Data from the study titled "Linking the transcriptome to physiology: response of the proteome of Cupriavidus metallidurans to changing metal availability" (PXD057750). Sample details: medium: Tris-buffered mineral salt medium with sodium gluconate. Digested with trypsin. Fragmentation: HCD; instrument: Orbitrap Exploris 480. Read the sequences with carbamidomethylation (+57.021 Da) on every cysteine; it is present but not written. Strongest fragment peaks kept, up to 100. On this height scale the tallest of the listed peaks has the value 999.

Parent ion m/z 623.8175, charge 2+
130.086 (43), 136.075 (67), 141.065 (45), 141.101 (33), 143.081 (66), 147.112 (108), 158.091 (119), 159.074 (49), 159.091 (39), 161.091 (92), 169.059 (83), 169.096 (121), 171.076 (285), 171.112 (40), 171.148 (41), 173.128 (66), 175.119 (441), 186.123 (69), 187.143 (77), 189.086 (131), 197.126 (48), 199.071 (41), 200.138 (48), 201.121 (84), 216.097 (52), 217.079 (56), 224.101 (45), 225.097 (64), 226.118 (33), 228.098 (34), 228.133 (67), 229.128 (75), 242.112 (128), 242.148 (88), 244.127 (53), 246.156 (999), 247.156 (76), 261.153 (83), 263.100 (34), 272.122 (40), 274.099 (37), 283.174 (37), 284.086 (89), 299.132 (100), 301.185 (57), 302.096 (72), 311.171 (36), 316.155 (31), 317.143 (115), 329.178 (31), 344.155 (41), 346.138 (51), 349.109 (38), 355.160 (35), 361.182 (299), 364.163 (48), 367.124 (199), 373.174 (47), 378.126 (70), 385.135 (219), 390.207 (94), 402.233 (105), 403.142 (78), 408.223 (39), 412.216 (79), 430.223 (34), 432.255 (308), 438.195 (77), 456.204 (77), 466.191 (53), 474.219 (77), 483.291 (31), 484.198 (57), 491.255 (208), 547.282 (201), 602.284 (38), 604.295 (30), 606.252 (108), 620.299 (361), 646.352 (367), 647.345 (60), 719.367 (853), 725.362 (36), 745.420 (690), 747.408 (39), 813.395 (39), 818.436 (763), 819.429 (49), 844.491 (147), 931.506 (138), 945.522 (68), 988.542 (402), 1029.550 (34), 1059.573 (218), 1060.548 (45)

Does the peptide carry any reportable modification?
No, none to report.

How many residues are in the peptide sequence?
12 residues long.

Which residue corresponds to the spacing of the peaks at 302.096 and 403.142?
Gap of 101.046 observed, consistent with residue mass 101.048 for threonine (T).

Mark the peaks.
175.119: y1; 432.255: y4; 547.282: y5; 646.352: y6; 745.420: y7; 844.491: y8; 945.522: y9; 1060.548: y10; 302.096: b3; 403.142: b4; 158.091: y1-NH3; 169.059: b2-H2O; 284.086: b3-H2O; 385.135: b4-H2O; 484.198: b5-H2O; 159.074: a2; 274.099: a3; 272.122: int VDG; 373.174: int GDTV

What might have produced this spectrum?
EGDTVVVDGTVR
Reliability: firm, 99%
Alternative assignments: none close
Probable co-eluting peptide: TSAGLVVETGSAR (2+, m/z 624.33): 189.086: b2; 246.156: y2; 317.143: b4; 390.207: y4; 491.255: y5; 620.299: y6; 719.367: y7; 818.436: y8; 988.542: y10; 1059.573: y11